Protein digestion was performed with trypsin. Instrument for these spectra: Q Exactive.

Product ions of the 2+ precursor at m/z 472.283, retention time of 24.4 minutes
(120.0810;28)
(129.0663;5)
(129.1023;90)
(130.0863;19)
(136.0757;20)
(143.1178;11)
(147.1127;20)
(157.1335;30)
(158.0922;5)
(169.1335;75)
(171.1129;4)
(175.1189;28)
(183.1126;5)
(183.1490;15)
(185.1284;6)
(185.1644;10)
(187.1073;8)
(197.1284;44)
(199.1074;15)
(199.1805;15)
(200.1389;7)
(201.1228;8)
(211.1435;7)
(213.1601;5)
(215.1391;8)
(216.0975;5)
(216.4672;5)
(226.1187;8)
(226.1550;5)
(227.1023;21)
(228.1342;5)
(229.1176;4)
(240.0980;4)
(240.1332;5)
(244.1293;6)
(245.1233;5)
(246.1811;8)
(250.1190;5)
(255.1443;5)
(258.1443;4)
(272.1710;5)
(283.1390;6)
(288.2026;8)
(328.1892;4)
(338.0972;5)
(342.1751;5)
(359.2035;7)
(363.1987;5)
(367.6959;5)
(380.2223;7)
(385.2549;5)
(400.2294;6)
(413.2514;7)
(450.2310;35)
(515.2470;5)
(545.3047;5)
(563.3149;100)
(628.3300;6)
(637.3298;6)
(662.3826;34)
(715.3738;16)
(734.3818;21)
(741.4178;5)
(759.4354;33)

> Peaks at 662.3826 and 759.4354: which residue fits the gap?
A difference of 97.0528 is observed; it matches proline (P), residue mass 97.0528.

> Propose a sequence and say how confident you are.
AIPVISTSR [firm]

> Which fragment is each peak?
175.1189,y1
363.1987,y3
450.2310,y4
563.3149,y5
662.3826,y6
759.4354,y7
380.2223,y7(2+)
185.1284,b2
158.0922,y1-17
245.1233,y2-17
545.3047,y5-18
157.1335,a2

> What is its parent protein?
Eukaryotic translation initiation factor 3 subunit A (TIF32, A0A4Q4NQL8, Alternaria alternata), residues 351 to 359; the same sequence is also encoded elsewhere (other genes: 1).